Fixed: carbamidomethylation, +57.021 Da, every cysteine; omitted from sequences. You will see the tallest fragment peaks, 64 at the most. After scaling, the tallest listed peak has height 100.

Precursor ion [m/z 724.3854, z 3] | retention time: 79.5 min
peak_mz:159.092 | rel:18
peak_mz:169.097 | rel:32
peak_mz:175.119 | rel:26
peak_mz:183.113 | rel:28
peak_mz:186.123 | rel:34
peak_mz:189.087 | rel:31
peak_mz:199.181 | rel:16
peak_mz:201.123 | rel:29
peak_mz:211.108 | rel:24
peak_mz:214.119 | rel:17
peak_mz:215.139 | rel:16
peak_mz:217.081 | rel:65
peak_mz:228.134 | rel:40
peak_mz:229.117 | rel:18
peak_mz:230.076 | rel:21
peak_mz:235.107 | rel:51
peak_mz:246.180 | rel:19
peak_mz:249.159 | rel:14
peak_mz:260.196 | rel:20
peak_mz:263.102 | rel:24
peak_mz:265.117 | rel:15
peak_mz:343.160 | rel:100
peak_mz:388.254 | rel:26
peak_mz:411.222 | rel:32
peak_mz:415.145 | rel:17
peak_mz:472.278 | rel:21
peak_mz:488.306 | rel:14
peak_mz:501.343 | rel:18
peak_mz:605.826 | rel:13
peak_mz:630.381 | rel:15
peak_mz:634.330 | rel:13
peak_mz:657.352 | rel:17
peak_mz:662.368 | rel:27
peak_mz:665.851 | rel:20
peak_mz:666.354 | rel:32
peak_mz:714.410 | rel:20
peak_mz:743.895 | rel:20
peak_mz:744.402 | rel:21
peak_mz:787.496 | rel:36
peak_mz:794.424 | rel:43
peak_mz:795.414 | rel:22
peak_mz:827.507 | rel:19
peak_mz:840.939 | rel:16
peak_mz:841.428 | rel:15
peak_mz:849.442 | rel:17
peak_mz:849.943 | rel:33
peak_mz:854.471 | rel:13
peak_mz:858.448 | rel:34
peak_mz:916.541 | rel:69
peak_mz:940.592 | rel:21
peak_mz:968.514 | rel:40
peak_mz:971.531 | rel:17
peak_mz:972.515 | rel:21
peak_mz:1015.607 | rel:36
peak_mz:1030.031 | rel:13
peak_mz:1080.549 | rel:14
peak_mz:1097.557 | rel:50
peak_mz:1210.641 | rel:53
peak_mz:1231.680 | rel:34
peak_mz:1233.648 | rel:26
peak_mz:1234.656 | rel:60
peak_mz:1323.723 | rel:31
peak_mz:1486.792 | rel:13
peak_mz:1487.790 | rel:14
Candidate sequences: {"LNDLQTYLLENSHEIGALK": 0.99}
Chemical formula: C96H155N25O32
Calculated mass: 2170.1270 Da
Matched intensity: 39%
Bonds covered: 14 of 18
Observed mass: 2170.134 Da
Stretches of unproven order: L1-N2, S12-H13, G16-A17, L18-K19
Peaks accounted for: 211.108 is b2-17; 228.134 is b2; 260.196 is y2; 343.160 is b3; 388.254 is y4; 501.343 is y5; 605.826 is y11^2+; 630.381 is y6; 662.368 is y12^2+; 743.895 is y13^2+; 744.402 is y13^2+ iso1; 794.424 is y14^2+; 849.442 is y15-18^2+; 849.943 is y15-17^2+; 854.471 is y8; 858.448 is y15^2+; 968.514 is y9; 972.515 is y17^2+; 1097.557 is y10; 1210.641 is y11; 1323.723 is y12; 1486.792 is y13; 1487.790 is y13 iso1

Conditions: Sample origin: Nasonia vitripennis. The digestion used trypsin. MS used: Q Exactive HF.